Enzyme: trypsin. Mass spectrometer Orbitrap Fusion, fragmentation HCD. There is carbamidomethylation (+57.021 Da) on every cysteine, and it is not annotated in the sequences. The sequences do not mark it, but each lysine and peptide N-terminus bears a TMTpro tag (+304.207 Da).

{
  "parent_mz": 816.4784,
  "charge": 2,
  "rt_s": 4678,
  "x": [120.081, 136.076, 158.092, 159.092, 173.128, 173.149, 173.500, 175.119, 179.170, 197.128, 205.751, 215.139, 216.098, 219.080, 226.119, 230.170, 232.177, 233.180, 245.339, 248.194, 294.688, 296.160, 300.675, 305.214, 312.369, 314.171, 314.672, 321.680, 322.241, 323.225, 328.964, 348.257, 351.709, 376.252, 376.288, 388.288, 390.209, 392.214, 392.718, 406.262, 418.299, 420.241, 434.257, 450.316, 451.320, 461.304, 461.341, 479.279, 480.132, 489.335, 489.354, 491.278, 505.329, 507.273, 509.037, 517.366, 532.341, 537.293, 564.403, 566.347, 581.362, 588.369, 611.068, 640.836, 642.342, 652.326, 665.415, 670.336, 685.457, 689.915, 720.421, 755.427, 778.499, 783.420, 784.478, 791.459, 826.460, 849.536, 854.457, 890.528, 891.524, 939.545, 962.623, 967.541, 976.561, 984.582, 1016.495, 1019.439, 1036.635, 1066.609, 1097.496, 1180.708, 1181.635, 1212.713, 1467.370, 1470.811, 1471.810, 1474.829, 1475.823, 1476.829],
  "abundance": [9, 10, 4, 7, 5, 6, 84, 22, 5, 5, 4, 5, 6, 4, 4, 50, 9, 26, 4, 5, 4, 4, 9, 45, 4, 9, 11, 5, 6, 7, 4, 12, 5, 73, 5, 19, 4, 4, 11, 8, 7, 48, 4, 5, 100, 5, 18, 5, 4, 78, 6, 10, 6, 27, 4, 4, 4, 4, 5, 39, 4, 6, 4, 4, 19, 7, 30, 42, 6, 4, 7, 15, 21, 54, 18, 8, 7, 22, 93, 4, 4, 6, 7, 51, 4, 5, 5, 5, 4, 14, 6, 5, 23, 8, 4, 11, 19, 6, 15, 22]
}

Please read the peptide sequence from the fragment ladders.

A neutral mass of 1630.942 Da follows from the precursor at m/z 816.4784 with charge 2+.

Beginning at water plus a proton (19.018), read the y ions from the C-terminus:
y1 451.320: +432.302 = K(+304.21)
y2 566.347: +115.027 = D
y3 665.415: +99.068 = V
y4 778.499: +113.084 = L/I
y5 849.536: +71.037 = A
y6 962.623: +113.087 = L/I
y8 1212.713: +250.090 = a gap, perhaps S + Y
Delta (MH+ - last y): 419.24 = D with the terminal +304.21

Here is the b series, read from the N-terminus and starting from a proton (1.007):
b1 420.241: +419.234 = D with the terminal +304.21
b2 507.273: +87.032 = S
b3 670.336: +163.063 = Y
b4 783.420: +113.084 = L/I
b5 854.457: +71.037 = A
b6 967.541: +113.084 = L/I
b7 1066.609: +99.068 = V
b8 1181.635: +115.026 = D
What is left from the last b ion to MH+ less water: 432.30 = K(+304.21)

DSYLALVDK, calculated mass 1630.943 Da, is the peptide that was matched. Telling L from I takes more than these masses.

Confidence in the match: 99%
Ions assigned: 451.320 y1, 854.457 b5, 783.420 b4, 967.541 b6, 420.241 b1, 305.214 whole tag, 670.336 b3, 566.347 y2, 665.415 y3, 507.273 b2, 1181.635 b8, 849.536 y5, 778.499 y4, 642.342 a3, 755.427 a4, 1066.609 b7, 136.076 immonium Y, 1212.713 y8, 652.326 b3-18, 962.623 y6, 826.460 a5, 939.545 a6, 479.279 a2